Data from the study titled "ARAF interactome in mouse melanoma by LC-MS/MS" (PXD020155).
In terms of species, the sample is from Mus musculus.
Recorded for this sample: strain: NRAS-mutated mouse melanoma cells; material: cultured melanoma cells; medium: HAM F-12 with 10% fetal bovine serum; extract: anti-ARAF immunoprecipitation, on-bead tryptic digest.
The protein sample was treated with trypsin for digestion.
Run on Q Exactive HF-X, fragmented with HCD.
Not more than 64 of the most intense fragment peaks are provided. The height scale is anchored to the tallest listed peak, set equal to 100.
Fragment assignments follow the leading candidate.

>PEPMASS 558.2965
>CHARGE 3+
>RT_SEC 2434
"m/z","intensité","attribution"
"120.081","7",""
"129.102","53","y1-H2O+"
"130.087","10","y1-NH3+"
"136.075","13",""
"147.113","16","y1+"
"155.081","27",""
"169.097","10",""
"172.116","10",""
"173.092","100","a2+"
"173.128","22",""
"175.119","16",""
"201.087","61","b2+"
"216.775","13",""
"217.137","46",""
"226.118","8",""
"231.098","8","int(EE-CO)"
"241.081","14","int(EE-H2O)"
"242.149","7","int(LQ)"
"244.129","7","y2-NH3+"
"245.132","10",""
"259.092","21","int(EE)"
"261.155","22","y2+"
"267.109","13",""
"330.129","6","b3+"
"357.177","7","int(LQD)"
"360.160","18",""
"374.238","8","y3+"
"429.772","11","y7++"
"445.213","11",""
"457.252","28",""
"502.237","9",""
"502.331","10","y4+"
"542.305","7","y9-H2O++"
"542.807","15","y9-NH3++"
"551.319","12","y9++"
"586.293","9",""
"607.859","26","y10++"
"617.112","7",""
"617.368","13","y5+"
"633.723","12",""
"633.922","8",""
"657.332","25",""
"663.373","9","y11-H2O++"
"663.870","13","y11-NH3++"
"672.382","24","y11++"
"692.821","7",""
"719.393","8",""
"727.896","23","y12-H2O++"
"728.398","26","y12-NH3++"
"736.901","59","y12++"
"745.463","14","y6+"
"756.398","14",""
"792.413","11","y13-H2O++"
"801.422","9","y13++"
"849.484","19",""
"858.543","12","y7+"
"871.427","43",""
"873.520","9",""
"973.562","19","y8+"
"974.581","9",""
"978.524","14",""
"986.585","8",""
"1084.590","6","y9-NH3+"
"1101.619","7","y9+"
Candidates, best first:
1. AEEELQDIKDKINK (very high, 99%)
Theoretical neutral mass: 1671.8679 Da | Precursor mass error: -0.2 ppm | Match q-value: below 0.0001 | Protein: Filamin A-interacting protein 1-like (Filip1l, Q6P6L0) | Position in protein: 345-358 | Precursor neutral mass: 1671.868 Da | Order not fixed by the main ion series: none